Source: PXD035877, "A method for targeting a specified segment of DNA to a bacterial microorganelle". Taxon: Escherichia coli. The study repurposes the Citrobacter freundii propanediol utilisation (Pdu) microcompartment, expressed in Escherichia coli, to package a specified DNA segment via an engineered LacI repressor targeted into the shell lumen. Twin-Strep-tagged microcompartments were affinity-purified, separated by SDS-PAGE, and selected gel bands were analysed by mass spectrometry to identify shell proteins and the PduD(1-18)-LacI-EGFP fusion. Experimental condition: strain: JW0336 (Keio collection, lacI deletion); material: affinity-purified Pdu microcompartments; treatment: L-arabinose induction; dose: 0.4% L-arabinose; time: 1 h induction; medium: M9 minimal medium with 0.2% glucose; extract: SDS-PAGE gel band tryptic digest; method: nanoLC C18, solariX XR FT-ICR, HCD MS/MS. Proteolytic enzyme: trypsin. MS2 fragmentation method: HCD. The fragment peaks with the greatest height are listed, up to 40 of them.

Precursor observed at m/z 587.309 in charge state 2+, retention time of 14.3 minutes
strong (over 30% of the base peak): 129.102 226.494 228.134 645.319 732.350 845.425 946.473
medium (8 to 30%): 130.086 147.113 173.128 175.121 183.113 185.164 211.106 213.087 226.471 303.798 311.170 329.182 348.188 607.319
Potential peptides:
1. LNTLSPAE[Carbamidomethyl]GSK (confidence 0.30)
Measured neutral mass: 1172.603 Da
Marked peaks:
y1-H2O	129.102
y1-NH3	130.086
y1	147.113
b2-NH3	211.106
b2	228.134
b3-H2O	311.170
b3	329.182
y6	645.319
y7	732.350